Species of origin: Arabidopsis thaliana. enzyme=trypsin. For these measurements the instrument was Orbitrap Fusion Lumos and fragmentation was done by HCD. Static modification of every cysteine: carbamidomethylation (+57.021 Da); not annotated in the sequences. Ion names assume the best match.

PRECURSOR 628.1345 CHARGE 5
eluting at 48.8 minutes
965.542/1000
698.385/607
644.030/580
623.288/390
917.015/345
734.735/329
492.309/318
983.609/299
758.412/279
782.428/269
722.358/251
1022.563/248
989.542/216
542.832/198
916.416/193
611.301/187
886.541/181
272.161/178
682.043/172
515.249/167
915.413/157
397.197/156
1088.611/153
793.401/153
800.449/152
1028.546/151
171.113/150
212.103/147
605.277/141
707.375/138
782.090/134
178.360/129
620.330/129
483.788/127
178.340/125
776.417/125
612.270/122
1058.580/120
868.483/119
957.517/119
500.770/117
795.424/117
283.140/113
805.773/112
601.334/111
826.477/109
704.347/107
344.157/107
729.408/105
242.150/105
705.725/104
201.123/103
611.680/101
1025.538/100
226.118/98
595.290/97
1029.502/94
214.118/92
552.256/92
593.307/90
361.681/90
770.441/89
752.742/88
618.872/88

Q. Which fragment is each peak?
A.
y6 601.334
y7 698.385
y8 826.477
y9 989.542
y10 1088.611
y15^2+ 868.483
y16^2+ 917.015
y16^3+ 611.680
y17^2+ 965.542
y17^3+ 644.030
y18^2+ 1022.563
y18^3+ 682.043
y19^3+ 705.725
y20^3+ 734.735
y21^3+ 758.412
y22^3+ 782.090
y23^3+ 805.773
b5 552.256
b6 623.288
b7 722.358
b8 793.401
b6-18 605.277
b7-18 704.347
a6 595.290
int(AV) 171.113
int(NP) 212.103
int(AAA) 214.118
int(AVA) 242.150
int(ANP) 283.140
int(ASAN) 344.157
y22^3+ iso1 782.428

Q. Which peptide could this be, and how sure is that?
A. MGSYLAVAAASANPPHFIHLVYKPPNGSVK (near certain, 99%)

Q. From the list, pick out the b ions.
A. b5, b6, b7 and b8.

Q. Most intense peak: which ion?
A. The peak at m/z 965.542 belongs to y17^2+, i.e. the last 17 residues (PPHFIHLVYKPPNGSVK), charge 2+.

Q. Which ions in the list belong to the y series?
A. y6, y7, y8, y9, y10, y15, y16, y17, y18, y19, y20, y21, y22 and y23.